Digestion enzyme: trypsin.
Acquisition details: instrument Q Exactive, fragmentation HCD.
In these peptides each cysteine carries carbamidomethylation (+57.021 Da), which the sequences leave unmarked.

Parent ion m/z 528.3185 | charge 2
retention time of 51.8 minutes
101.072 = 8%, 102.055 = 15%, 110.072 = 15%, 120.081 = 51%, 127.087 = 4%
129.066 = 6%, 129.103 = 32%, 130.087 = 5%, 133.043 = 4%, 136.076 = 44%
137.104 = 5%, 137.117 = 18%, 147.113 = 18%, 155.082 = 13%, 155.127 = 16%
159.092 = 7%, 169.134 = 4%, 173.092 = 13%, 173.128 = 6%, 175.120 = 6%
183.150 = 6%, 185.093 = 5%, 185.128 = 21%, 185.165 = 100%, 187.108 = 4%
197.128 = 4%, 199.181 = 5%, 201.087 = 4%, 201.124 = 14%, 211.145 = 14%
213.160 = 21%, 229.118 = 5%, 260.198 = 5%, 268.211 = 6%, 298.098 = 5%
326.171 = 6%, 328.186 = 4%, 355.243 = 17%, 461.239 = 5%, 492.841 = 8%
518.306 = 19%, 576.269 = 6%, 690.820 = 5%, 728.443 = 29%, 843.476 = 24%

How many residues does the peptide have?
Its length is 9 residues.

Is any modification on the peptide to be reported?
Yes. To be listed: a heavy SILAC label on K9.

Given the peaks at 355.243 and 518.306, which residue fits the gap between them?
Subtraction gives 163.063, which matches the residue mass of tyrosine (Y) (163.063).

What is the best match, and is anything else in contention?
LVDPLYSIK[Label:13C(6)15N(2)]
Confidence: confident, 99%

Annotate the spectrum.
155.127 -> y1 | 268.211 -> y2 | 355.243 -> y3 | 518.306 -> y4 | 728.443 -> y6 | 843.476 -> y7 | 213.160 -> b2 | 328.186 -> b3 | 137.117 -> y1-H2O | 185.165 -> a2 | 173.128 -> internal SI-CO | 183.150 -> internal PL-CO | 201.124 -> internal SI | 211.145 -> internal PL | 326.171 -> internal DPL | 461.239 -> internal PLYS | 136.076 -> Imm-Y

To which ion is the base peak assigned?
The m/z 185.165 peak is a2, meaning the first 2 residues (LV), charge 1+, minus CO.

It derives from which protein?
Glucosamine-6-phosphate deaminase 1 (GNPDA1, P46926, Homo sapiens), residues 265 to 273.

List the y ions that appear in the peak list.
y1, y2, y3, y4, y6 and y7.

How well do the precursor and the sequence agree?
The m/z calculates to 528.3150, so the error is +6.7 ppm.